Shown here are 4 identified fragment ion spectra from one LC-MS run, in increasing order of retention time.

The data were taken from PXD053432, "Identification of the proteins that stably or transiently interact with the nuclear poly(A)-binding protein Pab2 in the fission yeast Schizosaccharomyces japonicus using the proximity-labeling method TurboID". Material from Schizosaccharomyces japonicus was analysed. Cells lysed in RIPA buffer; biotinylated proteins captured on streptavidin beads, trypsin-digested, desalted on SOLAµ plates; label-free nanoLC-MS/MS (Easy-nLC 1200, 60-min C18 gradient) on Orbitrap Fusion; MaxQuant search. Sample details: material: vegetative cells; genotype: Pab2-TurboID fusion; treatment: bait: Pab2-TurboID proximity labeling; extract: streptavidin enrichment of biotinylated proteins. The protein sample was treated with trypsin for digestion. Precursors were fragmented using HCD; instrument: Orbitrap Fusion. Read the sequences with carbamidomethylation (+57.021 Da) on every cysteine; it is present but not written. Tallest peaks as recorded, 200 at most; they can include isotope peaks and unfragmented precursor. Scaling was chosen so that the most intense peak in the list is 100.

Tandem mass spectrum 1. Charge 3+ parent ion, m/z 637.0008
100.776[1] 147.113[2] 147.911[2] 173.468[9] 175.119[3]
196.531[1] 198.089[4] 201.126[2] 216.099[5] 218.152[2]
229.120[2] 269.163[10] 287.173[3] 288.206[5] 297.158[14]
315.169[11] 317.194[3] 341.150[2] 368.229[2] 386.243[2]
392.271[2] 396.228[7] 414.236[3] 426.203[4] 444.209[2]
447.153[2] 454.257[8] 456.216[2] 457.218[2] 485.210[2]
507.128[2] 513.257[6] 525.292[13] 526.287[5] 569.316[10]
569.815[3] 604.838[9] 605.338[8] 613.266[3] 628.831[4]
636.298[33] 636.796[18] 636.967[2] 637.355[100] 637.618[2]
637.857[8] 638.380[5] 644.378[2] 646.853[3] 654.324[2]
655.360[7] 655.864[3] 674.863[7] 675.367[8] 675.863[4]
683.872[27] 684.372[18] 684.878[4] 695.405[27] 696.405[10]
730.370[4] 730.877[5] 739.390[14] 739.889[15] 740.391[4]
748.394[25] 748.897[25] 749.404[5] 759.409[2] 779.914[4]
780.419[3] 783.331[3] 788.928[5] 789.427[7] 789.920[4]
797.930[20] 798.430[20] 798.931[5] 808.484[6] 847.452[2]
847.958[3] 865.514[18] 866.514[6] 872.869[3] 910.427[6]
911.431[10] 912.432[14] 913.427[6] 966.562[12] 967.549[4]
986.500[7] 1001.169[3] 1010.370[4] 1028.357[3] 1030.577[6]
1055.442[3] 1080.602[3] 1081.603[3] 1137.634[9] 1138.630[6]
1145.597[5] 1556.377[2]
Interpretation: GGTVVEGTAGNTGIGLAHAAR, 99%
Identified fragments:
175.12,y1
198.09,b3-H2O
201.13,int TV
216.10,b3
229.12,int VE
287.17,a4
297.16,b4-H2O
315.17,b4
317.19,y3
386.24,a5
396.23,b5-H2O
414.24,b5
454.26,y4
525.29,y5
569.32,y12 2+
569.82,y12 2+ isotope
604.84,y13 2+
605.34,y13 2+ isotope
646.85,y14-NH3 2+
655.36,y14 2+
655.86,y14 2+ isotope
674.86,y15-H2O 2+
675.37,y15-NH3 2+
675.86,y15-NH3 2+ isotope
683.87,y15 2+
684.37,y15 2+ isotope
684.88,y15 2+ 2nd isotope
695.41,y7
696.41,y7 isotope
739.39,y16-H2O 2+
739.89,y16-NH3 2+
740.39,y16-NH3 2+ isotope
748.39,y16 2+
748.90,y16 2+ isotope
749.40,y16 2+ 2nd isotope
788.93,y17-H2O 2+
789.43,y17-NH3 2+
797.93,y17 2+
798.43,y17 2+ isotope
798.93,y17 2+ 2nd isotope
808.48,y8
847.45,y18 2+
847.96,y18 2+ isotope
865.51,y9
866.51,y9 isotope
966.56,y10
1080.60,y11
1081.60,y11 isotope
1137.63,y12
1138.63,y12 isotope

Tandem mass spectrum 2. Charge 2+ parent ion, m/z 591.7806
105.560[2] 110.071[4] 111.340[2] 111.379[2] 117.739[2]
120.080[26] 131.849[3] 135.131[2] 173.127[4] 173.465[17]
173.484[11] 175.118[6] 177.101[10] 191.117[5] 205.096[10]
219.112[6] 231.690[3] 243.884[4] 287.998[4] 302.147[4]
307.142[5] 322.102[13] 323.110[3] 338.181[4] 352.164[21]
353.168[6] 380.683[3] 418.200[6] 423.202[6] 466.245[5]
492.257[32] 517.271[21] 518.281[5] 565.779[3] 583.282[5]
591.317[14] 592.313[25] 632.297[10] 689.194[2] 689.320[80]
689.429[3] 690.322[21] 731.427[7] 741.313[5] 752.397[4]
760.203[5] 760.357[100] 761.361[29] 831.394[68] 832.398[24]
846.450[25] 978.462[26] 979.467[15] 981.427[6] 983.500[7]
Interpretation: GFFAAGDVQDR, 99%
Identified fragments:
120.08,F immonium
175.12,y1
177.10,a2
191.12,int FA-CO
205.10,b2
219.11,int FA
352.16,b3
353.17,b3 isotope
380.68,y7 2+
418.20,y3
423.20,b4
517.27,y4
632.30,y5
689.32,y6
690.32,y6 isotope
760.36,y7
761.36,y7 isotope
831.39,y8
832.40,y8 isotope
978.46,y9
979.47,y9 isotope

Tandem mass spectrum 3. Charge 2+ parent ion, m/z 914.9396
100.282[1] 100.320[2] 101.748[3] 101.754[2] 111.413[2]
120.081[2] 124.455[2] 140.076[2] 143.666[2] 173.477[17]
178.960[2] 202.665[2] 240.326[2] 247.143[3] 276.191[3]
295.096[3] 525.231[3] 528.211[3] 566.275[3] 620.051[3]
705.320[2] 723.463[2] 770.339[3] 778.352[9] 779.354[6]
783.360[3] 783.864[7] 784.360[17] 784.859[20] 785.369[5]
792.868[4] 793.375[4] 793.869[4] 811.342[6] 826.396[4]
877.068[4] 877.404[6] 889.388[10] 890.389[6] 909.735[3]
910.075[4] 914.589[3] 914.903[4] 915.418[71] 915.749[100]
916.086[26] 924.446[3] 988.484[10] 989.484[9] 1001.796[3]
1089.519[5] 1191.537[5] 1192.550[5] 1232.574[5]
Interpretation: VFYDISSKPPATVEM[Oxidation]E, 90%
Identified fragments:
120.08,F immonium
247.14,b2
295.10,y2
525.23,b4
783.36,y14-NH3 2+
889.39,y8
890.39,y8 isotope
1191.54,y11
1192.55,y11 isotope

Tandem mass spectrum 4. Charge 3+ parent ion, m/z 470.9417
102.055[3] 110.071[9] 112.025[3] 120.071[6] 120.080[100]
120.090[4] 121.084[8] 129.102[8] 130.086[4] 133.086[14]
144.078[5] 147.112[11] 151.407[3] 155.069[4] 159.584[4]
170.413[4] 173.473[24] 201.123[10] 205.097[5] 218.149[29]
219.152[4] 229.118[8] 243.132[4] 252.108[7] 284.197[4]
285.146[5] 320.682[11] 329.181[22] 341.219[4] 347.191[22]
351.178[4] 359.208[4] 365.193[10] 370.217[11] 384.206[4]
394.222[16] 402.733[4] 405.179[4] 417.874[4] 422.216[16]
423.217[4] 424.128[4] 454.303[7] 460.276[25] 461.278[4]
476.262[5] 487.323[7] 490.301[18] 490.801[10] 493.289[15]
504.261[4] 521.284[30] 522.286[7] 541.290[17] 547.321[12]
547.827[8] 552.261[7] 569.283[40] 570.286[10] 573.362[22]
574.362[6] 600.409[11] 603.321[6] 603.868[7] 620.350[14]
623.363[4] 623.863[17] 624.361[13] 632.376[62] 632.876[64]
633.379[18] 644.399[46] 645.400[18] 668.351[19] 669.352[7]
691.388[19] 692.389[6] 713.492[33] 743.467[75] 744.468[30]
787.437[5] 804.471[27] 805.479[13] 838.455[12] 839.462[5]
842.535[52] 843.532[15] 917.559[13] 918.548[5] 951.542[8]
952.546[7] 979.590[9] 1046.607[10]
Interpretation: FGLNHVVALIEAK, 99%
Identified fragments:
102.06,E immonium
110.07,H immonium
120.08,F immonium
121.08,F immonium isotope
129.10,y1-H2O
130.09,y1-NH3
147.11,y1
201.12,y2-NH3
205.10,b2
218.15,y2
219.15,y2 isotope
243.13,int IE
252.11,int NH
284.20,int VAL
285.15,b5 2+
329.18,y3-H2O
347.19,y3
351.18,int NHV
365.19,int LNH
422.22,int GLNH
423.22,int GLNH isotope
460.28,y4
461.28,y4 isotope
490.30,y9 2+
490.80,y9 2+ isotope
541.29,a5
547.32,y10 2+
547.83,y10 2+ isotope
552.26,b5-NH3
569.28,b5
570.29,b5 isotope
573.36,y5
574.36,y5 isotope
603.87,y11 2+
623.36,y12-H2O 2+
632.38,y12 2+
632.88,y12 2+ isotope
633.38,y12 2+ 2nd isotope
644.40,y6
645.40,y6 isotope
668.35,b6
669.35,b6 isotope
743.47,y7
744.47,y7 isotope
838.46,b8
839.46,b8 isotope
842.54,y8
843.53,y8 isotope
951.54,b9
952.55,b9 isotope
979.59,y9
1046.61,b10-H2O